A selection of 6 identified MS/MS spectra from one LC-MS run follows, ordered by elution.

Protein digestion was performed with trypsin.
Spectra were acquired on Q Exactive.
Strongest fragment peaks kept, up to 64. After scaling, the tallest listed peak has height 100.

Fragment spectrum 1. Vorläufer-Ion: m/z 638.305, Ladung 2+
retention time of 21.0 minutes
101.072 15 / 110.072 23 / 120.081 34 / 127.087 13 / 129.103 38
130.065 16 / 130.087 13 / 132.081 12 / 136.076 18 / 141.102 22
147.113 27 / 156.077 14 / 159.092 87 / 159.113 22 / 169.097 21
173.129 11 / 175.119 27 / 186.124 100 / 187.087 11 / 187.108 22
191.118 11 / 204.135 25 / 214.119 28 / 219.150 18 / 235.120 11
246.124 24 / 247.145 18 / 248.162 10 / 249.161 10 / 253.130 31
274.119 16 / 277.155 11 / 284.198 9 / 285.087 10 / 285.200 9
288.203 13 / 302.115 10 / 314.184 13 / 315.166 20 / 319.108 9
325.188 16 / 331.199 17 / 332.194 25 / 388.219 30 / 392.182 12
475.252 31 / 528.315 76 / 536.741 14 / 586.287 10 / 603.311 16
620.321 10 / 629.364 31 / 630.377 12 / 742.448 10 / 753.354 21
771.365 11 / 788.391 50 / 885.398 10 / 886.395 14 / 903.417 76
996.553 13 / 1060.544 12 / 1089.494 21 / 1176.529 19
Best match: VSWDGQQSGPSK
Confidence: almost certain, 99%
PTMs: none | Elemental formula: C54H82N16O20 | Backbone bonds with an ion: 9 of 11 | Neutral mass: 1274.595 Da
Annotated peaks: imm. W = 159.09, y(9) = 903.42, y(8) = 788.39, y(1)-H2O = 129.10, y(5) = 475.25, y(4) = 388.22, y(1) = 147.11, a(2) = 159.11, b(2) = 187.11, b(2)-H2O = 169.10, y(10) = 1089.49, y(11) = 1176.53, y(3) = 331.20, y(6) = 603.31, imm. Q = 101.07, y(10)-NH3(2+) = 536.74, y(9)-NH3 = 886.40, y(1)-NH3 = 130.09, y(8)-NH3 = 771.37, y(6)-NH3 = 586.29

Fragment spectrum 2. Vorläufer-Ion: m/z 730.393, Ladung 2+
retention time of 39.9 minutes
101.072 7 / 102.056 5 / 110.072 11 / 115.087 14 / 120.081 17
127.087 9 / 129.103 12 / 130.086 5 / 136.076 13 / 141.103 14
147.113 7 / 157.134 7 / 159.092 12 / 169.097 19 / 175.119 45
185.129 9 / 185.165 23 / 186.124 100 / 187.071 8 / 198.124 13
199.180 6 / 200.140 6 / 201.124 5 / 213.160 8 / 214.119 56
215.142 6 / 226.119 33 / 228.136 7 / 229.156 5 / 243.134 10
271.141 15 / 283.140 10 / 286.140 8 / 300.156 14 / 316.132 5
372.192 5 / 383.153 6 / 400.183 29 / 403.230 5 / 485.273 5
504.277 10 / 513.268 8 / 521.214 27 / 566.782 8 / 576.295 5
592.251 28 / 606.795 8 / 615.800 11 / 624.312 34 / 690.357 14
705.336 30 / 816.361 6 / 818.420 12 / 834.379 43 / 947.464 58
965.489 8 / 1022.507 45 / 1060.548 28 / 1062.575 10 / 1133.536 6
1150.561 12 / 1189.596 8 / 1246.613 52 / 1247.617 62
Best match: IVPQGFQWTVER
Confidence: almost certain, 99%
PTMs: none | Elemental formula: C68H102N18O18 | Backbone bonds with an ion: 9 of 11 | Neutral mass: 1458.771 Da
Annotated peaks: y(10) = 1247.62, y(8) = 1022.51, y(1) = 175.12, y(10)(2+) = 624.31, a(2) = 185.17, imm. F = 120.08, y(5) = 690.36, y(9) = 1150.56, imm. W = 159.09, y(6) = 818.42, y(10)-NH3(2+) = 615.80, internal-PQG = 283.14, y(4) = 504.28, y(9)-H2O(2+) = 566.78, b(2) = 213.16, y(7) = 965.49, imm. Q = 101.07, y(9)-NH3 = 1133.54, imm. E = 102.06, y(3) = 403.23
Likely also present: NVGEIIELAGC[+71.0371]DR, charge 2, m/z 730.36; its peaks: b(2) = 214.12, b(3) = 271.14, b(4) = 400.18, b(5) = 513.27, y(4) = 521.21, y(5) = 592.25, y(6) = 705.34, y(7) = 834.38, y(8) = 947.46, y(9) = 1060.55, y(10) = 1189.60, y(11) = 1246.61

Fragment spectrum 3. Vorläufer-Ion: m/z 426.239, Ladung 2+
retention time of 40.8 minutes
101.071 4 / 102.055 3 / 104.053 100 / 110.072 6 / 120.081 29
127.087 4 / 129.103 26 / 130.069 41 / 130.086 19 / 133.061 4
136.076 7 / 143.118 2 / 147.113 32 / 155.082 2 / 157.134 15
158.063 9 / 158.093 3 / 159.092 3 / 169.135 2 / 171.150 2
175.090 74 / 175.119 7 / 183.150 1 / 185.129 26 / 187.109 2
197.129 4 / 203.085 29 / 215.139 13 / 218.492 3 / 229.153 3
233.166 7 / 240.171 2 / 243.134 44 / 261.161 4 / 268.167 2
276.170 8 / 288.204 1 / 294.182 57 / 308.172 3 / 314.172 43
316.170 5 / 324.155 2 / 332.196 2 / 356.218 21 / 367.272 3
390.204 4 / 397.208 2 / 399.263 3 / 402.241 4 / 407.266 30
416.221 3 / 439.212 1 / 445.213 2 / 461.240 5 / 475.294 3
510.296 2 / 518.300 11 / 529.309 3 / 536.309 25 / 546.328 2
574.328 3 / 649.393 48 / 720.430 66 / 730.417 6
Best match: MALELFK
Confidence: almost certain, 99%
PTMs: none | Elemental formula: C40H66N8O10S | Backbone bonds with an ion: 6 of 6 | Neutral mass: 850.463 Da
Annotated peaks: imm. M = 104.05, a(2) = 175.09, y(6) = 720.43, y(2) = 294.18, y(5) = 649.39, internal-LE = 243.13, internal-ALE = 314.17, y(1) = 147.11, y(3) = 407.27, b(2) = 203.09, imm. F = 120.08, internal-AL = 185.13, y(1)-H2O = 129.10, y(4) = 536.31, internal-LEL = 356.22, y(1)-NH3 = 130.09, internal-AL-CO = 157.13, internal-LE-CO = 215.14, y(4)-H2O = 518.30, y(2)-H2O = 276.17, internal-LF-CO = 233.17, b(3) = 316.17, internal-LF = 261.16, internal-ELF = 390.20, imm. E = 102.06, b(4) = 445.21

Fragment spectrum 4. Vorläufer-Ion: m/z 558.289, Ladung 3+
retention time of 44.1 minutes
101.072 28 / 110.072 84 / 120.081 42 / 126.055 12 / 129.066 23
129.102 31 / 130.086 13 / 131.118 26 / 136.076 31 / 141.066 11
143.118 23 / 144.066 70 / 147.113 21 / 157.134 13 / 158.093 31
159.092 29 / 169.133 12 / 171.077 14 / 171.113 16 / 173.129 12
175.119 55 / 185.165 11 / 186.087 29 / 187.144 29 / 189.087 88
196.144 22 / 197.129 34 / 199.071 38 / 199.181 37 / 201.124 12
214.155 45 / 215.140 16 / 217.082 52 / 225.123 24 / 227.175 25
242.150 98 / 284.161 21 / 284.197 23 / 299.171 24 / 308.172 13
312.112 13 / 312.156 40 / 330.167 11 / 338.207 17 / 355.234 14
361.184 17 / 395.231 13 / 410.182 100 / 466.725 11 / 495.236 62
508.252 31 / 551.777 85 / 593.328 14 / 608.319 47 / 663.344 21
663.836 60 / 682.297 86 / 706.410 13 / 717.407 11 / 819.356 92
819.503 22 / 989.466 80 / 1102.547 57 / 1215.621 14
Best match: DTLQILGIHC[+71.0371]FGER
Confidence: almost certain, 99%
PTMs: propionamide on C10 | Elemental formula: C73H117N21O22S | Backbone bonds with an ion: 11 of 13 | Neutral mass: 1671.845 Da
Annotated peaks: y(6)(2+) = 410.18, internal-LQ = 242.15, y(6) = 819.36, a(2) = 189.09, y(5) = 682.30, y(9)(2+) = 551.78, imm. H = 110.07, y(8) = 989.47, y(8)(2+) = 495.24, y(11)-NH3(2+) = 663.84, y(9) = 1102.55, y(1) = 175.12, b(2) = 217.08, y(10)(2+) = 608.32, internal-LQ-CO = 214.16, imm. F = 120.08, b(3)-H2O = 312.16, b(2)-H2O = 199.07, internal-IL-CO = 199.18, internal-TL-H2O = 197.13, y(4) = 508.25, y(1)-NH3 = 158.09, internal-TL-CO = 187.14, imm. Q = 101.07, internal-IL = 227.18, internal-LG-CO = 143.12, internal-ILG = 284.20, y(11)-H2O(2+) = 663.34, y(3) = 361.18, internal-LG = 171.11, internal-TL = 215.14, y(10) = 1215.62, internal-LQI = 355.23, internal-GIH = 308.17, internal-HC[+71.0371] = 312.11, y(7)(2+) = 466.73, b(3) = 330.17

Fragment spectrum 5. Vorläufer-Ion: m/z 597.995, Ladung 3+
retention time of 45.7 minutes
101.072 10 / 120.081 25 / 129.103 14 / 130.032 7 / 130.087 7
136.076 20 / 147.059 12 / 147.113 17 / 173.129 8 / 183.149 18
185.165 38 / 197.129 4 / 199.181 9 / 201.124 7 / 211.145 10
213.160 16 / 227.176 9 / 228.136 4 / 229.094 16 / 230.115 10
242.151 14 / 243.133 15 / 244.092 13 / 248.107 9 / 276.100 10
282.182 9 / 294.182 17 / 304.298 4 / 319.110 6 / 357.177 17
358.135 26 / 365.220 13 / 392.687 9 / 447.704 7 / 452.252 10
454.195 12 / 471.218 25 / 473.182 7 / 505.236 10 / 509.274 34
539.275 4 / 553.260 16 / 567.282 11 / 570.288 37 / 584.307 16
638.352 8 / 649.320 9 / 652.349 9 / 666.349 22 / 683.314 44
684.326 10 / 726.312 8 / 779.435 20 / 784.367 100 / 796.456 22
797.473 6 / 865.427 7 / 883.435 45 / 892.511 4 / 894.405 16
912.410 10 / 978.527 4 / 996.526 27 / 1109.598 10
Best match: VLNNEIILVTC[+71.0371]GSAFK
Confidence: almost certain, 99%
PTMs: propionamide on C11 | Elemental formula: C80H134N20O24S | Backbone bonds with an ion: 12 of 15 | Neutral mass: 1790.963 Da
Annotated peaks: y(7) = 784.37, y(8) = 883.44, y(6) = 683.31, a(2) = 185.17, b(5) = 570.29, y(5) = 509.27, y(9) = 996.53, internal-NNE = 358.14, imm. F = 120.08, internal-LNNE = 471.22, b(7) = 796.46, b(6)-NH3 = 666.35, b(7)-NH3 = 779.44, y(1) = 147.11, y(2) = 294.18, internal-NEI = 357.18, b(5)-NH3 = 553.26, b(2) = 213.16, internal-NN = 229.09, internal-EI = 243.13, y(1)-H2O = 129.10, y(3) = 365.22, internal-NE = 244.09, y(10) = 1109.60, internal-TC[+71.0371] = 276.10, y(4) = 452.25, internal-TC[+71.0371]-CO = 248.11, internal-II = 227.18, y(7)(2+) = 392.69, internal-II-CO = 199.18, internal-VT-CO = 173.13, y(1)-NH3 = 130.09, internal-VT = 201.12, y(8)-H2O = 865.43, internal-C[+71.0371]GS = 319.11, internal-LN = 228.14, b(8)-NH3 = 892.51

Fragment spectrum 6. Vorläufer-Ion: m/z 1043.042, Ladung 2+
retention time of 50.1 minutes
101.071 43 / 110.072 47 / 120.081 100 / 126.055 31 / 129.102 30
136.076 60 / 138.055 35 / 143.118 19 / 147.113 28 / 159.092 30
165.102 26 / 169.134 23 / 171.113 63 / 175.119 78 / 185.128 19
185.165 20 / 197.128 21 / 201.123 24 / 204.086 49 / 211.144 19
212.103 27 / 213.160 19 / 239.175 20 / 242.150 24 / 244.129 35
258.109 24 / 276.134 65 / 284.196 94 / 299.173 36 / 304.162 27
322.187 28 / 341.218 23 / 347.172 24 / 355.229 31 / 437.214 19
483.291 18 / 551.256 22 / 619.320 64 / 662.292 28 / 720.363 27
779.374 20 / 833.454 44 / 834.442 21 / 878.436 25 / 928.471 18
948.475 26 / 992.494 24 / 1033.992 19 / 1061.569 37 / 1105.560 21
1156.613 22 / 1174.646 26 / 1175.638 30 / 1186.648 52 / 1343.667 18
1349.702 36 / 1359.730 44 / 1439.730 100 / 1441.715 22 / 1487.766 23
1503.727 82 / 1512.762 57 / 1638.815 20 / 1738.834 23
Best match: VALVAQPWDLGNVSAM[+15.9949]LER
Confidence: highly likely, 90%
PTMs: oxidation on M16 | Elemental formula: C92H149N25O28S | Backbone bonds with an ion: 7 of 18 | Neutral mass: 2084.069 Da
Annotated peaks: y(13)-CH4SO = 1439.73, b(3) = 284.20, y(13) = 1503.73, y(1) = 175.12, b(2) = 171.11, imm. Q = 101.07, imm. W = 159.09, y(2) = 304.16, y(9) = 992.49, y(10) = 1105.56, y(15)-CH4SO = 1638.82, a(2) = 143.12